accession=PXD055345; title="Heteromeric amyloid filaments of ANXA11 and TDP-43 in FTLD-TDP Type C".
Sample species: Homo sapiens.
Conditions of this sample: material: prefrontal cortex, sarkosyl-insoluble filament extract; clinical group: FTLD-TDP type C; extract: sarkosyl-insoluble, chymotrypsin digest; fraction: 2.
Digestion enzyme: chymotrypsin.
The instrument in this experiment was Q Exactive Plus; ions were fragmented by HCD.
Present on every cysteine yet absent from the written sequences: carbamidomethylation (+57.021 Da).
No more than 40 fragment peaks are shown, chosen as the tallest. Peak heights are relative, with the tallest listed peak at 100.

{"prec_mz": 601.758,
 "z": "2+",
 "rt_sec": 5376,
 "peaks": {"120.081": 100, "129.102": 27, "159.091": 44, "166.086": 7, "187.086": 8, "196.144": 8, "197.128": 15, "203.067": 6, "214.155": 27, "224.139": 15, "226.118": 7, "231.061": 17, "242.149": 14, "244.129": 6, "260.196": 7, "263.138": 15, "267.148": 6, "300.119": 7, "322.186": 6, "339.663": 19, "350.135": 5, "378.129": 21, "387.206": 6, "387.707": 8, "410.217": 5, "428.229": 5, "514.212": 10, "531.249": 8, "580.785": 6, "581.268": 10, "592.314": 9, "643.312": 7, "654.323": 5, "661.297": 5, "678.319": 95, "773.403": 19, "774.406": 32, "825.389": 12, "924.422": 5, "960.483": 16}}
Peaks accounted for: y1 +F 166.086 | y2 +R 322.186 | y5 +GSD 581.268 | y6 +P 678.319 | y6(2+) 339.663 | y7 +F 825.389 | b2 +DD 231.061 | b3 +F 378.129 | y6-17 661.297 | a2 203.067 | a3 350.135 | Imm-F 120.081
Assignment: DDFFPGSDRF (very strong, 99%)
Molecular formula: C55H71N13O18
Explained intensity: 47%
Bonds covered: 6 of 9
Protein match: PRA1 family protein 3 (ARL6IP5, O75915)
Position in protein: 12-21
Taxon: Homo sapiens
Neutral mass: 1201.501 Da